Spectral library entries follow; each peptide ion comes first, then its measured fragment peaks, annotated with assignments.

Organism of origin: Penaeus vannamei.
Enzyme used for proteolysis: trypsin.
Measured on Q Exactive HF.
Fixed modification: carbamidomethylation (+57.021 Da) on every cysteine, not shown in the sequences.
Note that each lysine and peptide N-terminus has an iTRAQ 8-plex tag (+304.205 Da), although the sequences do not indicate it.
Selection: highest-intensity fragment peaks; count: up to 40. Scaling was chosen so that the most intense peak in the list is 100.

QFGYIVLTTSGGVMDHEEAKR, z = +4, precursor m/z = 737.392
<pre>
451.312	100%
800.421	79% "b4"
913.505	75% "b5"
136.075	74% "immonium Y"
110.071	68% "immonium H"
219.192	59%
201.182	59%
1012.572	47% "b6"
810.408	46% "y12++"
253.078	43%
911.455	42% "y14++"
537.302	41% "y6++"
545.775	41%
305.207	38%
221.194	38%
861.430	38% "y13++ M+1"
637.358	36% "b3"
766.891	34% "y11++"
141.093	34%
203.183	33%
175.119	33% "y1"
205.190	33%
860.931	32% "y13++"
145.099	31%
538.784	31%
223.200	30%
1006.608	29%
323.217	27%
404.274	27%
147.109	26%
418.293	25%
149.116	24%
433.267	23% "b1"
139.086	23%
159.091	23%
564.399	23%
677.372	21%
163.111	21%
638.345	21%
660.335	20% "y8++"
</pre>
Confidence in the match: secure

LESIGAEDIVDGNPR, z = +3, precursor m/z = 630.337
<pre>
958.509	100%
730.399	100%
175.118	79% "y1"
418.290	68% "b1"
533.316	56%
845.427	50%
1116.604	48%
443.234	46% "y4"
253.078	46%
110.071	45%
451.313	43%
657.329	42% "y6"
219.193	40%
203.183	38%
136.075	37%
305.206	36%
201.182	34%
160.087	32%
141.092	32%
804.469	31% "b5"
147.109	31%
558.260	30% "y5"
221.194	30%
159.091	30%
145.099	26%
634.370	24% "b3"
1119.584	21% "b8"
157.096	21%
404.273	21%
159.102	21%
1098.589	20%
1114.601	20%
719.390	19%
163.111	19%
323.219	18%
255.144	17% "y2-NH3"
158.093	17% "y1-NH3"
272.170	17% "y2"
1042.520	16%
547.339	16% "b2"
</pre>
Confidence in the match: secure